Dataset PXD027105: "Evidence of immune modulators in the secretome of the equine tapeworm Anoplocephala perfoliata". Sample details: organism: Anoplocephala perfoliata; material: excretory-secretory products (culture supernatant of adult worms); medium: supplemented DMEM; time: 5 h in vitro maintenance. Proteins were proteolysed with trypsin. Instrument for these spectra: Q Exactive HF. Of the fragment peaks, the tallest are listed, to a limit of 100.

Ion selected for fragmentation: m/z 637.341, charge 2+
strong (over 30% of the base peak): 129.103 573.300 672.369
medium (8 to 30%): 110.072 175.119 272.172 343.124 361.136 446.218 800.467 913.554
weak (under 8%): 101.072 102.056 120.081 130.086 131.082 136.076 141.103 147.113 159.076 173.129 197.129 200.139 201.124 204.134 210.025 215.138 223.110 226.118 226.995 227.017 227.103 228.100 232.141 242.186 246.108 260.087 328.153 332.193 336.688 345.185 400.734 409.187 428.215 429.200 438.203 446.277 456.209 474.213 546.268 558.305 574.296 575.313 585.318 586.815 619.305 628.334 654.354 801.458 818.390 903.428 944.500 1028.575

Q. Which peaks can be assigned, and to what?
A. 672.37: y6+, 361.14: b4+, 800.47: y7+, 913.55: y8+, 343.12: b4-H2O+, 175.12: y1+, 474.21: b5+, 159.08: b2+, 628.33: precursor-H2O++, 558.31: y10++, 456.21: b5-H2O+, 586.82: y11++, 242.19: int. LK, 446.28: y4+, 400.73: y7++, 232.14: y2+, 260.09: int. GSD, 654.35: y6-H2O+, 328.15: int. PET, 575.31: y5+, 336.69: y6++, 102.06: imm. E, 1028.58: y9+, 215.14: int. TI, 131.08: a2+, 228.10: b3-H2O+, 246.11: b3+, 197.13: int. TI-H2O, 227.10: int. PE

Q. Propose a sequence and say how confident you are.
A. TGSDLKPETIGR
Certainty: 99%
Could also be: n/a